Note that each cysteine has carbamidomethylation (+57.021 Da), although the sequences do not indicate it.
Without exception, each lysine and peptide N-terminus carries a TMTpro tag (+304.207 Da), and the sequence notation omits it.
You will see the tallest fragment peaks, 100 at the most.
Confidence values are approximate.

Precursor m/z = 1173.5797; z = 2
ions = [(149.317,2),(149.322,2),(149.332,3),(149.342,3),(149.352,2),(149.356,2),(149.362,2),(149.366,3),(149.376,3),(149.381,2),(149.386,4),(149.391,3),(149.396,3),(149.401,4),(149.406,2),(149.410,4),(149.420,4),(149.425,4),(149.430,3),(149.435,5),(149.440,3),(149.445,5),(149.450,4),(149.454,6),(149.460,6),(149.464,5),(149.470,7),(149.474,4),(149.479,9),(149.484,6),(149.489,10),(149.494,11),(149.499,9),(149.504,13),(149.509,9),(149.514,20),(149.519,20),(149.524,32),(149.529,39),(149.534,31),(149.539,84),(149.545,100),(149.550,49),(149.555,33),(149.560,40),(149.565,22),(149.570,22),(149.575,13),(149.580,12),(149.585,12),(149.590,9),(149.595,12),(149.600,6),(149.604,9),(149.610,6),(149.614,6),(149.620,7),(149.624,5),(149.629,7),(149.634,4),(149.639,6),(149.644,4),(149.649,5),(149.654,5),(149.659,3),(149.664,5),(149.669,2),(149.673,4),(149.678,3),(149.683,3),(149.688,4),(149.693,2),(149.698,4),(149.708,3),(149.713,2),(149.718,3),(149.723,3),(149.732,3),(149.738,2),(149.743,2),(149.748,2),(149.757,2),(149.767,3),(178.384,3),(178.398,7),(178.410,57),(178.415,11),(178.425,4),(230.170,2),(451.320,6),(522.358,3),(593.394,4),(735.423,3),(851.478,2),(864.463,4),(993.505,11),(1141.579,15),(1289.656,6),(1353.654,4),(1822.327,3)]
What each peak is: [(451.320, "y1"), (522.358, "y2"), (593.394, "y3"), (735.423, "b4"), (851.478, "y5"), (864.463, "b5"), (993.505, "b6"), (1141.579, "precursor-CH4SO++"), (1289.656, "y9-CH4SO"), (1353.654, "y9")]
Candidates, best first:
#1 TETVEEPM(ox)EEEEAAK 90%
Modifications: oxidation on M8
Mass error: +0.3 ppm
Explained intensity: 6%
Bond coverage: 7 of 14
Protein match: Endoplasmin (HSP90B1, P14625)
Protein positions: 286-300
Protein's organism: Homo sapiens
Stretches of unproven order: T1-V4, P7-E10

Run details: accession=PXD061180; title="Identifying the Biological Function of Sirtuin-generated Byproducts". organism=Homo sapiens. The sample: strain: HCT116; material: cell lysate; extract: soluble fraction after 48-58 °C heat gradient; multiplexed treatments: water control, O-acetyl-ADP-ribose, ADP-ribose, nicotinamide, NAD, AMP (1 mM each). Protease for the digest: trypsin. Peptides were fragmented with HCD and the spectra were recorded on Orbitrap Fusion Lumos.